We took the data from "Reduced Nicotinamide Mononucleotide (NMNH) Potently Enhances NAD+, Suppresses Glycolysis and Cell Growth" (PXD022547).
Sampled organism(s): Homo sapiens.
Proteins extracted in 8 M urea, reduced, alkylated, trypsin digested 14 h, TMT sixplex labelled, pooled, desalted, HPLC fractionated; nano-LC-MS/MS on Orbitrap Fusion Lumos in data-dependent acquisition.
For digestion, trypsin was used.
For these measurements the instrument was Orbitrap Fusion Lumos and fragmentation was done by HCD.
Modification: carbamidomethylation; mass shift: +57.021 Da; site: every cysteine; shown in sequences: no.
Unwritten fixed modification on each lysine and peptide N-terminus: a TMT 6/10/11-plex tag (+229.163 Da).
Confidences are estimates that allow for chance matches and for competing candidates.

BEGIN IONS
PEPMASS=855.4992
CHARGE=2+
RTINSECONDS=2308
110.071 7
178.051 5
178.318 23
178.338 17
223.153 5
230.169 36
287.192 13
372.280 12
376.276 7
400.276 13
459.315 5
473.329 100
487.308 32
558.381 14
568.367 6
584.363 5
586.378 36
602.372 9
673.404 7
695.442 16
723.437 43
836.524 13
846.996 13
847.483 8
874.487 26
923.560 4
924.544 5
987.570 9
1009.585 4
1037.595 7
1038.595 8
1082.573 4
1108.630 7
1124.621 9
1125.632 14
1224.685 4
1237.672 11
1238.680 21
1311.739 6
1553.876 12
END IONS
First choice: GISVHISNAEPK
Estimated confidence: secure, 99%
Monoisotopic mass: 1708.9878 Da
Explained intensity: 78%
From protein: TAR DNA-binding protein 43 (TARDBP, Q13148)
Taxon: Homo sapiens
Precursor neutral mass: 1708.984 Da
Fragment assignments:
473.329 → y2+
723.437 → b5+
230.169 → intact tag
586.378 → b4+
487.308 → b3+
874.487 → y6+
695.442 → a5+
558.381 → a4+
836.524 → b6+
287.192 → b1+
400.276 → b2+
846.996 → parent-NH3++
372.280 → a2+
1237.672 → b10+
987.570 → y7+
602.372 → y3+
1124.621 → y8+
1038.595 → b8+ isotope
1037.595 → b8+
673.404 → y4+
1108.630 → b9+
376.276 → y1+
110.071 → immonium H
568.367 → b4-H2O+
584.363 → y3-H2O+
459.315 → a3+
923.560 → b7+